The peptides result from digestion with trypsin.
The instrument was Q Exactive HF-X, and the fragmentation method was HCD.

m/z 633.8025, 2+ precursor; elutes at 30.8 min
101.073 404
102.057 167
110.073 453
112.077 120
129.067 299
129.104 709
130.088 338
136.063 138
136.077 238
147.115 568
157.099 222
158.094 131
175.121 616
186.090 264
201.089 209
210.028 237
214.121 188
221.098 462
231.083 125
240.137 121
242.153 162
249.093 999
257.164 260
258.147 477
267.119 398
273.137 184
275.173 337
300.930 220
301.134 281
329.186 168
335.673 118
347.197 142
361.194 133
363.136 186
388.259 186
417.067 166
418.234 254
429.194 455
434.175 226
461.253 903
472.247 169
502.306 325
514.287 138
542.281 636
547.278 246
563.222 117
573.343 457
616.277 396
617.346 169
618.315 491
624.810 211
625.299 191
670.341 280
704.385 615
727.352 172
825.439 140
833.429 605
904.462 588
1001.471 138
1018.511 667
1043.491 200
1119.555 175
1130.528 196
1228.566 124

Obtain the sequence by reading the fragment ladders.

The neutral mass of the precursor (m/z 633.8025, 2+) is 1265.590 Da.

From a start of water plus a proton (19.018), the y ions read from the C-terminal end:
y1 147.115: +128.097 = K
y2 275.173: +128.058 = Q
y3 388.259: +113.086 = L/I
y4 502.306: +114.047 = N
y5 573.343: +71.037 = A
y6 704.385: +131.042 = M
y7 833.429: +129.044 = E
y8 904.462: +71.033 = A
y9 1018.511: +114.049 = N
y10 1119.555: +101.044 = T
Delta mass, final y ion to intact peptide (MH+): 147.04 = M(+15.99)

Series: b; read from: N-terminus; start: a proton (1.007):
b2 249.093: +248.086 = a gap that may be M(+15.99) + T (this step gives no order)
b3 363.136: +114.043 = N
b4 434.175: +71.039 = A
b5 563.222: +129.047 = E

The match is the peptide M[Oxidation]TNAEMANIQK. Its calculated mass is 1265.574 Da. Caveat: nothing in these steps tells L from I.

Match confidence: 99%
Fragment ions: 101.073: immonium Q, 102.057: immonium E, 129.104: y1-H2O, 130.088: y1-NH3, 147.115: y1, 221.098: a2, 231.083: b2-H2O, 249.093: b2, 257.164: y2-H2O, 258.147: y2-NH3, 275.173: y2, 363.136: b3, 388.259: y3, 434.175: b4, 502.306: y4, 563.222: b5, 573.343: y5, 704.385: y6, 833.429: y7, 904.462: y8, 1018.511: y9, 1119.555: y10